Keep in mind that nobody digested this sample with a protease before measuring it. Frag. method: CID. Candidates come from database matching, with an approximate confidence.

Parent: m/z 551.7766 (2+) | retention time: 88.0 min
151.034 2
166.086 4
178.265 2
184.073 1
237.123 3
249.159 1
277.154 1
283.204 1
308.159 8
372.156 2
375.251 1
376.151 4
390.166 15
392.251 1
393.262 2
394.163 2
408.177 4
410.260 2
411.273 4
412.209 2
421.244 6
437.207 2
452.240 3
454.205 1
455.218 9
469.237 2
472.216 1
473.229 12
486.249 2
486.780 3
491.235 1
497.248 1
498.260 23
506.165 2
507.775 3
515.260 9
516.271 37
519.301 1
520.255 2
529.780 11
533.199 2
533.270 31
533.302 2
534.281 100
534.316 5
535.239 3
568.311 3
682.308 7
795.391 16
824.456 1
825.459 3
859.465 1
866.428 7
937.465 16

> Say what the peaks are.
y1 +F = 166.09, y2 +A = 237.12, y3 +A = 308.16, y4 +L = 421.24, y5 +F = 568.31, b2 +IY = 277.15, b4 +EE = 535.24, b5 +F = 682.31, b6 +L = 795.39, b7 +A = 866.43, b8 +A = 937.47, a2 = 249.16

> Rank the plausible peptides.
{"IYEEFLAAF": "99%"}

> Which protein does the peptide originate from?
U2 snRNP-associated SURP motif-containing protein (U2SURP, O15042), residues 116 to 124.